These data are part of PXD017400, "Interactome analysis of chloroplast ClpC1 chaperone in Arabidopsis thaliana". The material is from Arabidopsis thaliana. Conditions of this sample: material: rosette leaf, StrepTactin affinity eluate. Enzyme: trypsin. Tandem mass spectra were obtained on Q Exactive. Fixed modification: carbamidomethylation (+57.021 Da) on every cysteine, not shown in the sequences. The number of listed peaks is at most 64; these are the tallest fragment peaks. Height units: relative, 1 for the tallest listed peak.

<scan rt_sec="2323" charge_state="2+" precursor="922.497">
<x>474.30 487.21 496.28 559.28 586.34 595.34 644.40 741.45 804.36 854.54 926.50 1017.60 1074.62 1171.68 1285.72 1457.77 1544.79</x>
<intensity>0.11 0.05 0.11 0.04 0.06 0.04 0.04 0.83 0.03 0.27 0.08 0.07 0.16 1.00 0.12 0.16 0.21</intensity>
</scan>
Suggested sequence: SVISGDNPGYLPGILDVK
Confidence: 99%
Chemical formula: C83H134N20O27; Calculated monoisotopic mass: 1842.9727 Da; Backbone bonds with an ion: 10 of 17; From protein: S-sulfo-L-cysteine synthase (O-acetyl-L-serine-dependent), chloroplastic (CS26, O22682); Protein positions: 305-322; Residues whose order the peaks leave open: S1-I3, G5-D6, G13-I14, L15-K18
Explained peaks:
y4	474.30
internal PGILD	496.28
b6	559.28
y11++	586.34
internal PGILDV	595.34
y6	644.40
y7	741.45
y8	854.54
y9	1017.60
y10	1074.62
y11	1171.68
y12	1285.72
y14	1457.77
y15	1544.79